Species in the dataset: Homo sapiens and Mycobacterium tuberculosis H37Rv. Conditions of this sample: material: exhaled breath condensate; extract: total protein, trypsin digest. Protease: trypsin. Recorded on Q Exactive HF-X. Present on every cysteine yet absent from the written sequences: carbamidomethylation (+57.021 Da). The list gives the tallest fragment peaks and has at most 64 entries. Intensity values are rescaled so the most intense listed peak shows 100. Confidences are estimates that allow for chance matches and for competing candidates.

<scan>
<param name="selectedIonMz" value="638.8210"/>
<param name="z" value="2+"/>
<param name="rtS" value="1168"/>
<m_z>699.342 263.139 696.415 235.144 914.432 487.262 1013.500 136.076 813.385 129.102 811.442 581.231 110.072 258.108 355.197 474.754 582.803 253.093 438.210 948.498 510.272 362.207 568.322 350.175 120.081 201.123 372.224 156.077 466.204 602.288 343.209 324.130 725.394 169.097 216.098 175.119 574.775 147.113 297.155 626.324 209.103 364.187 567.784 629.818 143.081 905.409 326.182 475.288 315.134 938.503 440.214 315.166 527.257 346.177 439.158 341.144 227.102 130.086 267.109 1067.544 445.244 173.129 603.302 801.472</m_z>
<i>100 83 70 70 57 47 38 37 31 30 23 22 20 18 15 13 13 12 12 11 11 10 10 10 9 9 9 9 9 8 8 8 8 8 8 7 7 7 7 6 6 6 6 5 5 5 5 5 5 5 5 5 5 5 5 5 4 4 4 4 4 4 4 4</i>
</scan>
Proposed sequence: AADAHDPARPGAK (very strong)
PTMs: none | Bonds covered: 8 of 12 | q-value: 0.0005 | Protein: Alpha-2-macroglobulin (A2M, Q7SIH1) | Protein's organism: Bos taurus | Measured neutral mass: 1275.627 Da | Specificity: one end was not made by the enzyme | Residues the ladder does not order: P7-R9, P10-A12
Marked peaks: 147.113: y1 | 372.224: y4 | 696.415: y7 | 811.442: y8 | 948.498: y9 | 474.754: y9^2 | 510.272: y10^2 | 567.784: y11^2 | 603.302: y12^2 | 143.081: b2 | 258.108: b3 | 466.204: b5 | 581.231: b6 | 129.102: y1-H2O | 130.086: y1-NH3 | 201.123: y2-NH3 | 355.197: y4-NH3 | 438.210: a5 | 629.818: precursor-H2O^2 | 324.130: DAH internal | 439.158: DAHD internal | 110.072: imm H